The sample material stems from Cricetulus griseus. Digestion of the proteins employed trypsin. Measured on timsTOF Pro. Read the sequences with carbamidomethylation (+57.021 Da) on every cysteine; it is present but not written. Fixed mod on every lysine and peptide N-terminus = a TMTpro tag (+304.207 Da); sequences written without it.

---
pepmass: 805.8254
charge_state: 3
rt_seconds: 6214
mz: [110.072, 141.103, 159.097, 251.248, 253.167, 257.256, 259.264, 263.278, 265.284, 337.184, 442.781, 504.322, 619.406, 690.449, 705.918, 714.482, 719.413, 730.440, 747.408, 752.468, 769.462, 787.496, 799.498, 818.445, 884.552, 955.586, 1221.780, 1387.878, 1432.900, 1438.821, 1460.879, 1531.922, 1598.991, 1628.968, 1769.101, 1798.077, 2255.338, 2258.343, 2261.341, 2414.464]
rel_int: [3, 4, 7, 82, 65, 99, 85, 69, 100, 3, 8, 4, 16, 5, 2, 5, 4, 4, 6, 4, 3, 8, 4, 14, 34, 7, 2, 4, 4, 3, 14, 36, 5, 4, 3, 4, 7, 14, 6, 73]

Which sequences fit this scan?
AQGWAPLKAPPAPAK [high, 99%]

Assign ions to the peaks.
m/z 619.406: y3
m/z 690.449: y4
m/z 787.496: y5
m/z 884.552: y6
m/z 442.781: y6++
m/z 955.586: y7
m/z 1387.878: y8
m/z 747.408: b4
m/z 818.445: b5
m/z 1460.879: b8
m/z 1531.922: b9
m/z 1628.968: b10
m/z 253.167: y2-NH3++
m/z 719.413: a4
m/z 337.184: int APPA
m/z 714.482: int APLK

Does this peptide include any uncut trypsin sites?
The enzyme failed to cut after K8, giving a count of 1.

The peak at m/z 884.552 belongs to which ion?
For m/z 884.552, the assignment is y6: the last 6 residues (PPAPAK), charge 1+.